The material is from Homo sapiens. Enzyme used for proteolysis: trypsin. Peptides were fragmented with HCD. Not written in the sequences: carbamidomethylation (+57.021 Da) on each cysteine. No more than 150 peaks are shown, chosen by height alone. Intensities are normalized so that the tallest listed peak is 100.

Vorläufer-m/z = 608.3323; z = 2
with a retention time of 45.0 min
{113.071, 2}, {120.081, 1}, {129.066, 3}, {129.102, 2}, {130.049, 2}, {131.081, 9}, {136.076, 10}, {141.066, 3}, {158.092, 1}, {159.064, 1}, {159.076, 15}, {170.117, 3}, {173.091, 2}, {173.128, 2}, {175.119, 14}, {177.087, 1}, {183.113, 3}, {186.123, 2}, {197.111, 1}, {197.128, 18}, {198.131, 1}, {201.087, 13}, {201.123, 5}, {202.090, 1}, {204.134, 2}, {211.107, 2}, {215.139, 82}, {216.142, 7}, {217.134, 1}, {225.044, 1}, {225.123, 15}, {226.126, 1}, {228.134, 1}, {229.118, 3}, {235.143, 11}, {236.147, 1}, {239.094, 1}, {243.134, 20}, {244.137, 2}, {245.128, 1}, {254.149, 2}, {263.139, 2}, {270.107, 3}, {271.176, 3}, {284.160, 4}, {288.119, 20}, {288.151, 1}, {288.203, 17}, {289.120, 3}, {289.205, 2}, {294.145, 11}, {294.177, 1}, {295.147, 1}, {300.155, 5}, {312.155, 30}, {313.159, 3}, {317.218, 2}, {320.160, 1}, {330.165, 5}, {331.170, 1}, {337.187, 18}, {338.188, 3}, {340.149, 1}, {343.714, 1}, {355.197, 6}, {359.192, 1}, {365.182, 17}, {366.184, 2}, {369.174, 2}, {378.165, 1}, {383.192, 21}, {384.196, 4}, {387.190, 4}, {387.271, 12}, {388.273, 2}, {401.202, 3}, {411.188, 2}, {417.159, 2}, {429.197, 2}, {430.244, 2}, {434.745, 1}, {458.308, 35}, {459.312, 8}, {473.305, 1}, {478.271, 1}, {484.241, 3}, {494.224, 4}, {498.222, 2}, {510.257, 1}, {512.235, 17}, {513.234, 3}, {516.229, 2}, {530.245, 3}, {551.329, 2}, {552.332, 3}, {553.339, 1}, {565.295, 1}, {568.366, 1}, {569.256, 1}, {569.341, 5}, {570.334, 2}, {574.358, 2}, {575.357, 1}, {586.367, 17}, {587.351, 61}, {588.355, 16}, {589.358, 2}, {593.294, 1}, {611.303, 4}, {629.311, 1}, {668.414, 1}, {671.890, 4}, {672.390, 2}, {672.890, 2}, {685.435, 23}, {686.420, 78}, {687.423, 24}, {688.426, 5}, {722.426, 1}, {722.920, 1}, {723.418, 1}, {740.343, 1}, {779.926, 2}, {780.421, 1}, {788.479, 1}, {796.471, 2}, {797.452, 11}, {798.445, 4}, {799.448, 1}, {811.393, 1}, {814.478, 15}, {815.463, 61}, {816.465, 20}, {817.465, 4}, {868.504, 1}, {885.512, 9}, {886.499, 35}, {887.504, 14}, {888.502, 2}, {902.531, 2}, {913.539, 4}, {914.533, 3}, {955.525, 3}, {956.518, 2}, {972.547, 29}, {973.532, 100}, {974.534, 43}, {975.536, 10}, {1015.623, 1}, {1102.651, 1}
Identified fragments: 175.119 y1, 288.203 y2, 387.271 y3, 458.308 y4, 587.351 y5, 294.177 y5 2+, 686.420 y6, 343.714 y6 2+, 815.463 y7, 886.499 y8, 973.532 y9, 243.134 b2, 330.165 b3, 401.202 b4, 530.245 b5, 629.311 b6, 158.092 y1-NH3, 271.176 y2-NH3, 797.452 y7-H2O, 434.745 y8-H2O 2+, 955.525 y9-H2O, 225.123 b2-H2O, 312.155 b3-H2O, 383.192 b4-H2O, 512.235 b5-H2O, 611.303 b6-H2O, 740.343 b7-H2O, 215.139 a2, 131.081 int. SA-CO, 141.066 int. SA-H2O, 159.076 int. SA, 173.091 int. AE-CO, 173.128 int. LS-CO, 183.113 int. LS-H2O, 201.087 int. AE, 201.123 int. LS, 211.107 int. EV-H2O, 229.118 int. EV, 270.107 int. SAE-H2O, 288.119 int. SAE, 300.155 int. AEV, 387.190 int. SAEV, 429.197 int. AEVQ[Deamidated], 202.090 int. AE 13C, 216.142 a2 13C, 226.126 b2-H2O 13C, 244.137 b2 13C, 289.120 int. SAE 13C, 289.205 y2 13C, 313.159 b3-H2O 13C, 331.170 b3 13C, 384.196 b4-H2O 13C, 388.273 y3 13C, 459.312 y4 13C, 513.234 b5-H2O 13C, 588.355 y5 13C, 589.358 y5 13C2, 687.423 y6 13C, 688.426 y6 13C2, 816.465 y7 13C, 817.465 y7 13C2, 887.504 y8 13C, 888.502 y8 13C2, 974.534 y9 13C, 975.536 y9 13C2
Call: ELSAEVQ[Deamidated]AVLR
Confidence in the match: 99%
Next best: -
Molecular formula: C52H90N14O19
Mass error: -0.5 ppm
From protein: MARVEL domain-containing protein 2 (MARVELD2, Q8N4S9)
Protein positions: 471-481
Neutral mass: 1214.650 Da